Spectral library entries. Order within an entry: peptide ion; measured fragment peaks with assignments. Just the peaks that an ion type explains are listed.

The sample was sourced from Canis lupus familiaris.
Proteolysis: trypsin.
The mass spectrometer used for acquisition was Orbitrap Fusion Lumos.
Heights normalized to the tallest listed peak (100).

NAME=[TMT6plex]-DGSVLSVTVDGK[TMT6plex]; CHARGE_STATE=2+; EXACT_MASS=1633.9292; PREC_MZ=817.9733
#Ion m/z	I	annotation
230.1702	100	whole tag
345.1974	17	b1
376.2755	29	y1
433.2975	94	y2
461.2560	17	a3
489.2505	36	b3
548.3256	19	y3
560.3256	22	a4
588.3190	42	b4
701.4032	32	b5
748.4413	28	y5
770.4274	14	b6-H2O
788.4346	50	b6
808.9657	17	precursor-H2O++
847.5091	12	y6
869.4926	13	b7-H2O
887.5037	17	b7
934.5414	23	y7
988.5507	15	b8
1047.6260	14	y8
1146.6952	9	y9
1202.6490	24	b10
1290.7451	8	y11
//
How sure: 99%

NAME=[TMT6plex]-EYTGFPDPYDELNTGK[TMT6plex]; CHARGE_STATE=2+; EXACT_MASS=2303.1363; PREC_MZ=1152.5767
#Ion m/z	I	annotation
230.1699	65	whole tag
331.2184	24	a1
359.2130	43	b1
376.2755	27	y1
433.2962	45	y2
522.2766	30	b2
534.3455	16	y3
623.3239	36	b3
648.3899	31	y4
680.3455	62	b4
761.4774	18	y5
799.4211	49	a5
827.4148	55	b5
890.5155	33	y6
1039.4967	76	b7
1265.6575	100	y9
1477.7329	32	y11
//
How sure: 99%

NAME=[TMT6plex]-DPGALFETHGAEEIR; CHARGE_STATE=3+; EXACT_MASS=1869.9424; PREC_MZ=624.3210
#Ion m/z	I	annotation
102.0548	5	immonium E
110.0710	49	immonium H
120.0805	35	immonium F
158.0921	5	y1-NH3
167.0926	4	internal HG-CO
175.1186	20	y1
195.0873	10	internal HG
226.1183	6	internal PGA
230.1699	23	whole tag
239.1134	8	internal TH
249.1224	4	internal FE-CO
259.0924	5	internal EE
266.1245	9	internal HGA
271.1760	6	y2-NH3
277.1179	5	internal FE
288.2028	46	y2
339.2014	10	internal PGAL
345.1971	51	b1
387.1513	5	internal GAEE
417.2452	6	y3
456.7309	6	y8++
499.2708	14	b3
542.3135	22	a4
546.2881	7	y4
570.3087	97	b4
617.3261	9	y5
655.3980	14	a5
674.3474	100	y6
683.3925	82	b5
793.3909	5	y7-H2O
802.4695	7	a6
811.4062	62	y7
830.4609	25	b6
912.4545	23	y8
931.5123	4	a7
959.5037	21	b7
1023.4883	6	y9-H2O
1041.4952	14	y9
1060.5536	14	b8
1188.5685	7	y10
1254.6302	6	b10
1454.6991	4	b12
//
How sure: 99%